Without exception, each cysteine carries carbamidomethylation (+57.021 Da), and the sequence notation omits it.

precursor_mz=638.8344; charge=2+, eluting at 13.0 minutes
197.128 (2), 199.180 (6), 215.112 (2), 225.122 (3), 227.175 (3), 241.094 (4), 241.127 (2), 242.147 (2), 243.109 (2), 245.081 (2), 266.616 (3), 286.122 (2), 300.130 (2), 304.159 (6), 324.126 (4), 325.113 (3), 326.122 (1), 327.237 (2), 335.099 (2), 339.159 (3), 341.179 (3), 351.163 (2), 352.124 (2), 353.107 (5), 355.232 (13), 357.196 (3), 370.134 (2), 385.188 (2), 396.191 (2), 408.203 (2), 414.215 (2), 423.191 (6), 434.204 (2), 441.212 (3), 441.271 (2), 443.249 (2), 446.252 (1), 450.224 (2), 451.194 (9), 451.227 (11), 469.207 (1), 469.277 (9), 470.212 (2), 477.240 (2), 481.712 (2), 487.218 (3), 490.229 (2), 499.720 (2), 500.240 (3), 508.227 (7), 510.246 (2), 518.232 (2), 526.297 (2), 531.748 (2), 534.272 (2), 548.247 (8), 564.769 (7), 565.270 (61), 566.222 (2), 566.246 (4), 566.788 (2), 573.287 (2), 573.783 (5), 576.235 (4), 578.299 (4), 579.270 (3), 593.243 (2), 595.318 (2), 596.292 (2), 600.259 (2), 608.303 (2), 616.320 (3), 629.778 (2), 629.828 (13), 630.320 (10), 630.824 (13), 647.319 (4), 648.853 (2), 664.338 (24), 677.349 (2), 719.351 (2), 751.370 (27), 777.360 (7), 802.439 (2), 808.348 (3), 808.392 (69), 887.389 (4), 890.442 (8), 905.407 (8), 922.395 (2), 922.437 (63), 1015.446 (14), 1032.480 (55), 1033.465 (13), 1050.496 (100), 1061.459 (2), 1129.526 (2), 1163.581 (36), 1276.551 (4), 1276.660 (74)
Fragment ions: 304.159: y2; 451.227: y3; 565.270: y4; 664.338: y5; 751.370: y6; 808.392: y7; 922.437: y8; 1050.496: y9; 1163.581: y10; 227.175: b2; 355.232: b3; 469.277: b4; 526.297: b5; 434.204: y3-NH3; 548.247: y4-NH3; 647.319: y5-NH3; 396.191: y7-NH3^2+; 905.407: y8-NH3; 1032.480: y9-H2O; 1033.465: y9-NH3; 573.287: y10-H2O^2+; 573.783: y10-NH3^2+; 595.318: b6-H2O; 596.292: b6-NH3; 199.180: a2; 327.237: a3; 629.828: precursor-H2O^2+; 630.320: precursor-NH3^2+; 1276.660: precursor; 215.112: internal QN-CO; 242.147: internal LQ; 243.109: internal QN; 300.130: internal QNG; 490.229: internal VNFE; 630.824: precursor-NH3^2+ M+1
Ranked matches:
1) ILQNGSVNFER: 99%
Error: -2.3 ppm
Share of listed intensity explained: 77%
Backbone bonds with an ion: 9 of 10
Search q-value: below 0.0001
Protein: Alpha-1,3/1,6-mannosyltransferase ALG2 (ALG2, P43636)
Residues: 397-407
Protein's organism: Saccharomyces cerevisiae
Observed mass: 1275.654 Da
Order not fixed by the main ion series: E10-R11

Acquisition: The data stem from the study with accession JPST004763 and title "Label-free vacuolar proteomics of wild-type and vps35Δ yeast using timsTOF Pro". The biological source of the sample is Saccharomyces cerevisiae. Isolated vacuoles digested with the iST kit; label-free DDA-PASEF on a timsTOF Pro; searched against UniProt yeast with PEAKS Studio X at 1% FDR. Protease for the digest: trypsin. Acquisition instrument: timsTOF Pro.